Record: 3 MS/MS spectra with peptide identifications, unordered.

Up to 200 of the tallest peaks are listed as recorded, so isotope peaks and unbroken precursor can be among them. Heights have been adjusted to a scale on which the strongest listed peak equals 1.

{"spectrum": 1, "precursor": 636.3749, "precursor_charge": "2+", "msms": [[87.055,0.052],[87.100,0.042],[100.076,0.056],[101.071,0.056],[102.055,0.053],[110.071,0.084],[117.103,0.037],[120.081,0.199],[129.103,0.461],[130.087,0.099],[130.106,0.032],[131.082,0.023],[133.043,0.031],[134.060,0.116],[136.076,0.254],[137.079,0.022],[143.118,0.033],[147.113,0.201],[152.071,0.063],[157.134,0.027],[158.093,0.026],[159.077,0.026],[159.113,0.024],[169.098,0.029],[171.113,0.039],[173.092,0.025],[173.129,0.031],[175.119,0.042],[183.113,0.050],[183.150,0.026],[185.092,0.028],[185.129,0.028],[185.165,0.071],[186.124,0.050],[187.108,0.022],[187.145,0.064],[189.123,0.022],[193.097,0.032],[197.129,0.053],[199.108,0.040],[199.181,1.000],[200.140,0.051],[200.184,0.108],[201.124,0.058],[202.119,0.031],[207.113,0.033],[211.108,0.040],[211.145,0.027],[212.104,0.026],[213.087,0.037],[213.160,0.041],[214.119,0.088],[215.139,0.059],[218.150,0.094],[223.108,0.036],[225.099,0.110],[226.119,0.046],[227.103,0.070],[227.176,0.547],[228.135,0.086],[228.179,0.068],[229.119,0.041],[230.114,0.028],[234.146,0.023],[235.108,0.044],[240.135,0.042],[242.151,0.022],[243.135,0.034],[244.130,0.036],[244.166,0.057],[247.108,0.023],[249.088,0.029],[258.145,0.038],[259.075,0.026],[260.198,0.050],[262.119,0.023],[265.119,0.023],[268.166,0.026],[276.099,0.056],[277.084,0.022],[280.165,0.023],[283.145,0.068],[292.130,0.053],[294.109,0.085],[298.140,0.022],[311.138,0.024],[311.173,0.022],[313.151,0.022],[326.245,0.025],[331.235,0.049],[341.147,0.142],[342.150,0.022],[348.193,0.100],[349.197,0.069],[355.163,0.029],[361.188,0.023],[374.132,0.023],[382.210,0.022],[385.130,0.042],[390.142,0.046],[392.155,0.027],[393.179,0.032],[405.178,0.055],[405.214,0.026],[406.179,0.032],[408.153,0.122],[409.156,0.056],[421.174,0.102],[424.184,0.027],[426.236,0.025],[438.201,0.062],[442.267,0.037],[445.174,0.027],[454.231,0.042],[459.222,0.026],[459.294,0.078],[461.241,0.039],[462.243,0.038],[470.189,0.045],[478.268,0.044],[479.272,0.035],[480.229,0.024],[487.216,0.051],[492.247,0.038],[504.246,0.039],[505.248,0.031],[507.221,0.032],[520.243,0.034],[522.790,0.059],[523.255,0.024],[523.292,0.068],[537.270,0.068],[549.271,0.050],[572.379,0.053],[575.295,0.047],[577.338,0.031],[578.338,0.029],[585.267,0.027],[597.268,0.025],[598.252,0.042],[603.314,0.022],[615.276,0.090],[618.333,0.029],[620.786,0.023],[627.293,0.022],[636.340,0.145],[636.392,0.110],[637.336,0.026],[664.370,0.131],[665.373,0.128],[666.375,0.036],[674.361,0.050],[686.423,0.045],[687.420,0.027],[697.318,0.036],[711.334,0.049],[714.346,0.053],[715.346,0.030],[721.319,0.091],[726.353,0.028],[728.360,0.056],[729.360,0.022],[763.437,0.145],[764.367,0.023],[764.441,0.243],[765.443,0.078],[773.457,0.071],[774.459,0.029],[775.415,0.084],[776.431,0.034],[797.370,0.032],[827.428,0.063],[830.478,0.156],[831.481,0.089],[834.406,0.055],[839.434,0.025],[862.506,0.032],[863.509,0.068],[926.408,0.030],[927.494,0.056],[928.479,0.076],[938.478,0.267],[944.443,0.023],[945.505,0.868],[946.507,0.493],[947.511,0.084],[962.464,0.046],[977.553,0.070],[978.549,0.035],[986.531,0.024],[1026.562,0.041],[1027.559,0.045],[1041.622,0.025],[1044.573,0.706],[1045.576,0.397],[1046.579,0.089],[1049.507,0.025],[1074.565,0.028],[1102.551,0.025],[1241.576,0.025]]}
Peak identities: imm(N) 87.06; imm(Q) 101.07; y1-H2O 129.10; y1-NH3 130.09; y1-H2O+i 130.11; y1 147.11; int. IA-CO 157.13; int. IA 185.13; int. IV-CO 185.17; a2 199.18; y2-H2O 200.14; a2+i 200.18; y2-NH3 201.12; int. IV 213.16; y2 218.15; b2 227.18; int. NL 228.14; b2+i 228.18; int. LQ 242.15; b3 326.25; y3 331.24; int. N(deam)GSN 374.13; y4-NH3 442.27; y4 459.29; y10^2 522.79; y10^2+i 523.29; y5 572.38; y6 686.42; y6+i 687.42; y7 773.46; y7+i 774.46; y8 830.48; y8+i 831.48; y9-H2O 927.49; y9-NH3 928.48; y9 945.51; y9+i 946.51; y9+2i 947.51; y10-H2O 1026.56; y10-H2O+i 1027.56; y10 1044.57; y10+i 1045.58; y10+2i 1046.58
Match: LIVN(deam)GSNLQIAK selected as M+1 (firm)

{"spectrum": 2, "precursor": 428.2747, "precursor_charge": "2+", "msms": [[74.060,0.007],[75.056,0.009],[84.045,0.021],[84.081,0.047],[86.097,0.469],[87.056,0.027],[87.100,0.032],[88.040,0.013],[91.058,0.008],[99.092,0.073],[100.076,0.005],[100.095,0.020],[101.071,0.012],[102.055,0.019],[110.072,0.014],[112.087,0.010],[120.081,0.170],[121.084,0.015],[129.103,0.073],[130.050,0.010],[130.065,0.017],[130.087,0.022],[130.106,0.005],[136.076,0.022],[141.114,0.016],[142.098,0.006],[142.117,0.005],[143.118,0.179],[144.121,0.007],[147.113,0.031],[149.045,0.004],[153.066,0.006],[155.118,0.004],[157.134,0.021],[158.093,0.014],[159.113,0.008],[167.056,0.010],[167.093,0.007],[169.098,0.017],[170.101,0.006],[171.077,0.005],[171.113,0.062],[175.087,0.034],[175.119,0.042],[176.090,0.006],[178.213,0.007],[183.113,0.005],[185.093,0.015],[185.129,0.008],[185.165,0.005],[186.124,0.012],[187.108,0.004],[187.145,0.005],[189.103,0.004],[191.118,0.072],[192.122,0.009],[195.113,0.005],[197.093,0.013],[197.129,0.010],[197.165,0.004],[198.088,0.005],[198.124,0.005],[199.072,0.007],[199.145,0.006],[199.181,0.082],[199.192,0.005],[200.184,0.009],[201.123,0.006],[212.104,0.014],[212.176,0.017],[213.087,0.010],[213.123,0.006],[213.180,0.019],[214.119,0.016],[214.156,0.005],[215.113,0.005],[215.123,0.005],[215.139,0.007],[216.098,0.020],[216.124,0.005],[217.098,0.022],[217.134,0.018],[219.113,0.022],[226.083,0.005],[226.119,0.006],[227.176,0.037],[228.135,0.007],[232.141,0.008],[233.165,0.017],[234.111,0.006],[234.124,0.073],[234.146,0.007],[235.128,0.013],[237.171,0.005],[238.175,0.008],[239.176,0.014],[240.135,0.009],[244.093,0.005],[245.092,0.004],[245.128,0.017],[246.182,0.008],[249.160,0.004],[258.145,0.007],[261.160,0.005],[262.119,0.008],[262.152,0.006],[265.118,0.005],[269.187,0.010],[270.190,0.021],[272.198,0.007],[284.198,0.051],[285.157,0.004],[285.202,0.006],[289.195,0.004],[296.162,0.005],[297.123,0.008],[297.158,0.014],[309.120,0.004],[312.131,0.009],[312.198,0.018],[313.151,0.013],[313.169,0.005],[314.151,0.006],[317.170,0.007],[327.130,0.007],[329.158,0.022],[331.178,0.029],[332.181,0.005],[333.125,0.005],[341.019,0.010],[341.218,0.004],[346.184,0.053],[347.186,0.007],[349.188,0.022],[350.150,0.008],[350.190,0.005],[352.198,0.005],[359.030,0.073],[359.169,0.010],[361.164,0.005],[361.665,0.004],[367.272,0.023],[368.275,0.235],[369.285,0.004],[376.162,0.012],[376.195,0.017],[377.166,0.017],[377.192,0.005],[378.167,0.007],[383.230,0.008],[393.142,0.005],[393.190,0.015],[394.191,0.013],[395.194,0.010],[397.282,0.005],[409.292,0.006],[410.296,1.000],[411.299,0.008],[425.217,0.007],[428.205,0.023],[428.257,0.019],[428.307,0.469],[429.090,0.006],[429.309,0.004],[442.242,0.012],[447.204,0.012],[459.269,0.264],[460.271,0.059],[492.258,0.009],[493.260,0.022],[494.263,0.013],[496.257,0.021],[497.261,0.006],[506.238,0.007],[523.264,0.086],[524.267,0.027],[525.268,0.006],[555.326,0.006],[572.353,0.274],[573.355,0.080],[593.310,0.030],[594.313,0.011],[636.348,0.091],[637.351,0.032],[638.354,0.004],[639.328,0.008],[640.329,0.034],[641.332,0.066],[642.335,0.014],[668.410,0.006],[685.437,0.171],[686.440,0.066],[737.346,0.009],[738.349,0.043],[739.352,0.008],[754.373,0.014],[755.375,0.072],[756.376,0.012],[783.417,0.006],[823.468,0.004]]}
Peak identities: imm(K-NH3) 84.08; imm(L/I) 86.10; imm(N) 87.06; imm(L/I)+i 87.10; imm(R-NH3) 112.09; a1 143.12; a1+i 144.12; y1-NH3 158.09; b1 171.11; y1 175.12; y2-NH3 215.11; y2 232.14; b2 284.20; int. ING 285.16; b2+i 285.20; y3-NH3 329.16; b6^2 341.22; y3 346.18; y3+i 347.19; a3 369.29; b3 397.28; y4-NH3 442.24; y4 459.27; y4+i 460.27; y5-NH3 555.33; y5 572.35; y5+i 573.36; y6-NH3 668.41; y6 685.44; y6+i 686.44
Match: (ac)-KLLINGR (firm)

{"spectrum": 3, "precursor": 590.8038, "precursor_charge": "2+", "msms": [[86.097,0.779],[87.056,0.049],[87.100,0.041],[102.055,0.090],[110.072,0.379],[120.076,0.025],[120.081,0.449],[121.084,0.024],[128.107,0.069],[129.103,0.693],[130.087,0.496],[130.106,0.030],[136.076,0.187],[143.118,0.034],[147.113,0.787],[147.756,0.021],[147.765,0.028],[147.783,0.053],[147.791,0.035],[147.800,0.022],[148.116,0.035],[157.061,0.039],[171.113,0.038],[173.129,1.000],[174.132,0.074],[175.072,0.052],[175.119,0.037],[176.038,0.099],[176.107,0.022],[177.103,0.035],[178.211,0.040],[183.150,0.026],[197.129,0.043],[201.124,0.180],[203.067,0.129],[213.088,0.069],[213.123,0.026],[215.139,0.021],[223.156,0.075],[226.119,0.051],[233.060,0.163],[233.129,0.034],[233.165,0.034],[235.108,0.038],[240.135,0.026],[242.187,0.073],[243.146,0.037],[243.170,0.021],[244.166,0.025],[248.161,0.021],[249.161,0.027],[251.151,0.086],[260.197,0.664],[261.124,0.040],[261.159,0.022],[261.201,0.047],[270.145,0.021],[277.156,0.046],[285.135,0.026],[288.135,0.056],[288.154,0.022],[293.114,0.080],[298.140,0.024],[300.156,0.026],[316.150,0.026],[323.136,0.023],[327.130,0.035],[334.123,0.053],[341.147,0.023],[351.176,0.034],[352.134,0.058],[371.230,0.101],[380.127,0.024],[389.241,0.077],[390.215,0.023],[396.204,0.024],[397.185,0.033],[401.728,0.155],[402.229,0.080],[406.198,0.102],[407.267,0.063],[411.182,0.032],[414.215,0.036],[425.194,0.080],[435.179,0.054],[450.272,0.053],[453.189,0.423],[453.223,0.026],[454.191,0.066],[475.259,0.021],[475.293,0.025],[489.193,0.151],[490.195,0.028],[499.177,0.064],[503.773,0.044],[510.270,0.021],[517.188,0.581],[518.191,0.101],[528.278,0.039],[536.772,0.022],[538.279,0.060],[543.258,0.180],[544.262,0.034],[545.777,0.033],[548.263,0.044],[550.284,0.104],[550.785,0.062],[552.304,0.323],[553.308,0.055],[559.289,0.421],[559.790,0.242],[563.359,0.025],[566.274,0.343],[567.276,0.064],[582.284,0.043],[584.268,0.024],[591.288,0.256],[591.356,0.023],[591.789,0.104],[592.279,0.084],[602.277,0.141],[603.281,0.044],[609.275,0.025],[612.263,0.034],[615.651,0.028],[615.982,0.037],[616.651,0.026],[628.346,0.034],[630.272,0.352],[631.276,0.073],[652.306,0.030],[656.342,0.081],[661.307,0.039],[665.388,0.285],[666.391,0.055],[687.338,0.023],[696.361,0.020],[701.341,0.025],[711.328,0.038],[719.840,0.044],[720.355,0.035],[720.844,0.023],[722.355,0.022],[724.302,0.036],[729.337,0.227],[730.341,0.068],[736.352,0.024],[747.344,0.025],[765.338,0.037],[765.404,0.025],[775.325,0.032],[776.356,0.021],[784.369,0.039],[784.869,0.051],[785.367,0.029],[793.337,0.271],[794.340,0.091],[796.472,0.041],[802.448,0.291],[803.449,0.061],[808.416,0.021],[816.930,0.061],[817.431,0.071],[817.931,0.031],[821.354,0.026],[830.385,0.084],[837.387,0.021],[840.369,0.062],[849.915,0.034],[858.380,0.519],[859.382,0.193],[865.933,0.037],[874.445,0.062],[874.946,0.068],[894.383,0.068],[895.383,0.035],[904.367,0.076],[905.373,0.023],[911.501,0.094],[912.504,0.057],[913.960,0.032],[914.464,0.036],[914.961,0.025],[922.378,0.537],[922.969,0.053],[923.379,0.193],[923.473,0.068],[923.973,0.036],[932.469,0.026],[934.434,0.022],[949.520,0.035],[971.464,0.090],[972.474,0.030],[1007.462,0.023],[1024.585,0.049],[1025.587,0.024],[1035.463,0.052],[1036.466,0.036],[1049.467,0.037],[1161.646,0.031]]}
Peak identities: imm(L/I) 86.10; imm(L/I)+i 87.10; imm(E) 102.06; imm(H) 110.07; imm(F) 120.08; imm(F)+i 121.08; y1-H2O 129.10; y1-NH3 130.09; y1-H2O+i 130.11; imm(Y) 136.08; y1 147.11; y2-H2O 242.19; y2-NH3 243.17; y2 260.20; y2+i 261.20; y3-H2O 371.23; y3 389.24; y6^2 401.73; y6^2+i 402.23; int. IYE 406.20; int. HIY 414.22; y7^2 475.26; y8^2 503.77; int. HIYE 543.26; int. HIYE+i 544.26; y4 552.30; y4+i 553.31; y5 665.39; y5+i 666.39; y6 802.45; y6+i 803.45; y7 949.52
Match: (ac)-MGFHIYEIK selected as M+1 (good)

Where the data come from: Sample from Borreliella burgdorferi.